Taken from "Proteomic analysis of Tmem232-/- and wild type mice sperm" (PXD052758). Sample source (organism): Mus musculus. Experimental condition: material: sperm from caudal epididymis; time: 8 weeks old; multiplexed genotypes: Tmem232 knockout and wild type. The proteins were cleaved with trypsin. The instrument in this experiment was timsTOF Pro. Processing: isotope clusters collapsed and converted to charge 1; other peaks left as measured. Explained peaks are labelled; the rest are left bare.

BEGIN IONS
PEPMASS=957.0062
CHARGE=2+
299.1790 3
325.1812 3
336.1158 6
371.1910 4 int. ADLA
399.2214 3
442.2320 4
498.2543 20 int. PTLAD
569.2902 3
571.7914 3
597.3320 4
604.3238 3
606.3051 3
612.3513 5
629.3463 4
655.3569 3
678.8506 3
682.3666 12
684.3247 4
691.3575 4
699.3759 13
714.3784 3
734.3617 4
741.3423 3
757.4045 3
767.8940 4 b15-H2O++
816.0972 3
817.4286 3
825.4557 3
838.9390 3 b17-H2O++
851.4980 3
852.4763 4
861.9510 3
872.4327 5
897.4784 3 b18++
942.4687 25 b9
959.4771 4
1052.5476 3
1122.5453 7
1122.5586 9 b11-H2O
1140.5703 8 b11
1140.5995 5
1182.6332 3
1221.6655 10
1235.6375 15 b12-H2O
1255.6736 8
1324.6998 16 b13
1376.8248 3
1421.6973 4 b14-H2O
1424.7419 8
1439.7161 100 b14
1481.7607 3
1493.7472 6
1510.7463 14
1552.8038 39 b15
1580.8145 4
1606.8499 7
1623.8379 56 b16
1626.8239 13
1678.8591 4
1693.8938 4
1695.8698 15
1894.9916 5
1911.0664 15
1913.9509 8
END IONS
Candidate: LHTYLAGDAPTLADLAAVT
P(correct): 0.90
Mods: none
Formula: C86H137N21O28
Source protein: Valine--tRNA ligase (Vars1, Q9Z1Q9)
Organism: Mus musculus
Peptide ends: one end was not made by the enzyme
Stretches of unproven order: L1-A9, P10-T11, L12-A13, A17-V18